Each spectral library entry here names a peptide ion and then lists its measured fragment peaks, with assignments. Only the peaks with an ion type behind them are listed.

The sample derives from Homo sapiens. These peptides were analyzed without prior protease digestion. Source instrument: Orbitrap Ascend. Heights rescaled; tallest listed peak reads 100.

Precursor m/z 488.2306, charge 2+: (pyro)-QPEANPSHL
110.071 100 imm(H)
181.097 19 a2
209.093 26 b2
251.151 15 y2-H2O
269.161 90 y2
304.140 9 int. PSH-H2O
322.150 10 int. PSH
338.133 35 b3
356.193 11 y3
435.238 9 y4-H2O
453.246 75 y4
567.292 16 y5
638.325 14 y6
749.365 13 y7-H2O
767.370 24 y7
How sure: 99%

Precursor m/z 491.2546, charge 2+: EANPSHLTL
110.071 13 imm(H)
132.102 17 y1
173.092 22 a2
201.087 10 b2
233.150 18 y2
297.120 41 b3-H2O
322.151 11 int. PSH
325.188 12 y6-H2O^2
435.235 24 int. PSHL
483.293 8 y4
536.283 23 int. PSHLT
570.326 8 y5
618.260 17 b6-H2O
649.368 12 y6-H2O
667.377 100 y6
731.350 29 b7-H2O
781.420 20 y7
832.399 20 b8-H2O
How sure: 99%